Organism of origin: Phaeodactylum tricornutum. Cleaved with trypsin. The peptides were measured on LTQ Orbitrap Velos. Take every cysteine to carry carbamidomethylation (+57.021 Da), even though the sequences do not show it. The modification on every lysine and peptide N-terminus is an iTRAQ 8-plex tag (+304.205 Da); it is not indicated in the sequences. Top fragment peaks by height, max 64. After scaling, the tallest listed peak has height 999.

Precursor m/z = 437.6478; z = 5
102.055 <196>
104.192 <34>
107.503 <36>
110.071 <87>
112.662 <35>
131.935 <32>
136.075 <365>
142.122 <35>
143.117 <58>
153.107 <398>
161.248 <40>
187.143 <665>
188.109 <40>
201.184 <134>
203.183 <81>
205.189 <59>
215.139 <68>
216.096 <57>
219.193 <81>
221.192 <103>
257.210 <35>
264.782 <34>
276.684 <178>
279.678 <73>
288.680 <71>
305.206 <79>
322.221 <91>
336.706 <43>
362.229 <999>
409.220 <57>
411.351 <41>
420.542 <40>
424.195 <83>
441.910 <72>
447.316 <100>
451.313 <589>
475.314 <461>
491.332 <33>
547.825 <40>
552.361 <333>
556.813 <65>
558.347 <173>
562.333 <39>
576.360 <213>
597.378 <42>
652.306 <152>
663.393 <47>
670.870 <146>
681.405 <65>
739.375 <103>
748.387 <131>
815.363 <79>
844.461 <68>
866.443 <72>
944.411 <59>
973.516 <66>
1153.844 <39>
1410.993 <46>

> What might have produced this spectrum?
GITINTAHVEYETK - 0.99

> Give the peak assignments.
  362.229 b1
  187.143 internal-IT-CO
  451.313 y1
  475.314 b2
  136.075 imm(Y)
  552.361 y2
  576.360 b3
  102.055 imm(E)
  276.684 y2 2+
  558.347 b3-H2O
  670.870 b10 2+
  748.387 y10 2+
  739.375 y10-H2O 2+
  447.316 a2
  110.071 imm(H)
  215.139 internal-IT
  844.461 y4
  973.516 y5
  556.813 b8 2+
  681.405 y3
  216.096 internal-NT
  663.393 y3-H2O